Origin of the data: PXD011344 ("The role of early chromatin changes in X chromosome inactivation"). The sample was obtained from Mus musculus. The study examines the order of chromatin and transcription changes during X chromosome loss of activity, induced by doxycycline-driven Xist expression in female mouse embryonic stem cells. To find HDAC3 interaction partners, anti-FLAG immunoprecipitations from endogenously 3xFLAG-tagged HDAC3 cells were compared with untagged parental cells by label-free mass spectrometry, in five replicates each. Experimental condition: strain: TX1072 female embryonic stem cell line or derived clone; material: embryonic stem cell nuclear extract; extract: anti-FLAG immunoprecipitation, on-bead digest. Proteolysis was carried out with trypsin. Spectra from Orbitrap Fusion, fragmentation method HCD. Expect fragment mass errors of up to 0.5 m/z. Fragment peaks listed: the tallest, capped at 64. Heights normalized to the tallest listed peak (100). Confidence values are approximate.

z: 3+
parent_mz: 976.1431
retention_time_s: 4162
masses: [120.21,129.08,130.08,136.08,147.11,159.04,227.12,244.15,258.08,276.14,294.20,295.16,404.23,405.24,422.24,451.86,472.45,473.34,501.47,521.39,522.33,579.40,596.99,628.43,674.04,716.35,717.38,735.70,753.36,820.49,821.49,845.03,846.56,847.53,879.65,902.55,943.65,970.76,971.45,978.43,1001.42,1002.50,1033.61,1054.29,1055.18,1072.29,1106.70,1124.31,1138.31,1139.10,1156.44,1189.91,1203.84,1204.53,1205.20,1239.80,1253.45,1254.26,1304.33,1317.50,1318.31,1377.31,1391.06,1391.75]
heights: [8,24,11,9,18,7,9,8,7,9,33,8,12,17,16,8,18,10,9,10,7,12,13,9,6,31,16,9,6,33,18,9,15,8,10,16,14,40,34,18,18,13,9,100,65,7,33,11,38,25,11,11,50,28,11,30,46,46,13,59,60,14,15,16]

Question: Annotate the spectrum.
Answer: 147.11 [y1], 294.20 [y2], 422.24 [y3], 521.39 [y4], 820.49 [y7], 596.99 [y10 2+], 244.15 [b2], 716.35 [b6], 902.55 [b7], 451.86 [b7 2+], 1001.42 [b8], 501.47 [b8 2+], 1054.29 [b17 2+], 735.70 [b18 3+], 1138.31 [b19 2+], 1203.84 [b20 2+], 1253.45 [b21 2+], 1317.50 [b22 2+], 1391.06 [b23 2+], 129.08 [y1-H2O], 276.14 [y2-H2O], 404.23 [y3-H2O], 405.24 [y3-NH3], 227.12 [b2-NH3], 120.21 [imm(F)], 159.04 [imm(W)], 717.38 [b6 isotope], 821.49 [y7 isotope], 1002.50 [b8 isotope]

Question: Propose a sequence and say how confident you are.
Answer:
1) SRQTQDWVLQSFEETRDPAMVQFK (confidence 99%)

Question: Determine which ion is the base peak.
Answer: At m/z 1054.29 the ion is b17 2+, which denotes the first 17 residues (SRQTQDWVLQSFEETRD), charge 2+.